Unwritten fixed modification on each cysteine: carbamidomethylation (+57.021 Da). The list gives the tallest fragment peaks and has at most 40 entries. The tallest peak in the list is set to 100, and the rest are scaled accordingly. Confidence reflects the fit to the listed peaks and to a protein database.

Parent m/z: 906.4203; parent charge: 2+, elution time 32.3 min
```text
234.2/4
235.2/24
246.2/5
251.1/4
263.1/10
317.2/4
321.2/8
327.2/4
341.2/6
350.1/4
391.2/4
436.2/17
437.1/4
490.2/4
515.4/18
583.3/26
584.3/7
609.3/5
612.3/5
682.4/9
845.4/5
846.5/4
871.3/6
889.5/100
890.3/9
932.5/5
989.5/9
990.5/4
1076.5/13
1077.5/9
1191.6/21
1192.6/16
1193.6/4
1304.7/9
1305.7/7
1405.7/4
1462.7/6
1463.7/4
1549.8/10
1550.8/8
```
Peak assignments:
234.2 y2
235.2 a2
246.2 b2-17
263.1 b2
321.2 y3
350.1 b3
436.2 y4
437.1 y4 isotope
490.2 b5-18
583.3 y5
584.3 y5 isotope
682.4 y6
845.4 y7
932.5 y8
989.5 y9
990.5 y9 isotope
1076.5 y10
1077.5 y10 isotope
1191.6 y11
1192.6 y11 isotope
1304.7 y12
1305.7 y12 isotope
1405.7 y13
1462.7 y14
1549.8 y15
1550.8 y15 isotope
Matches:
1. VYSGTIDSGSYVFN[Deamidated]SSK - 98%
PTMs: deamidation on N14
Calculated monoisotopic mass: 1810.8261 Da
Explained intensity: 59%
Bond coverage: 14 of 16
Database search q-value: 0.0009
Observed mass: 1810.826 Da

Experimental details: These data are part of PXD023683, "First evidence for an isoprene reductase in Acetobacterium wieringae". Experimental condition: organism: enrichment culture (Acetobacterium wieringae and Comamonas sp.); material: cells; medium: H2/bicarbonate minimal medium; treatment: isoprene; time: 10 days. Protein digestion was performed with trypsin. Recorded with HCD fragmentation (instrument: Orbitrap Fusion Lumos). The fragment scans are low resolution (about ±0.5 m/z).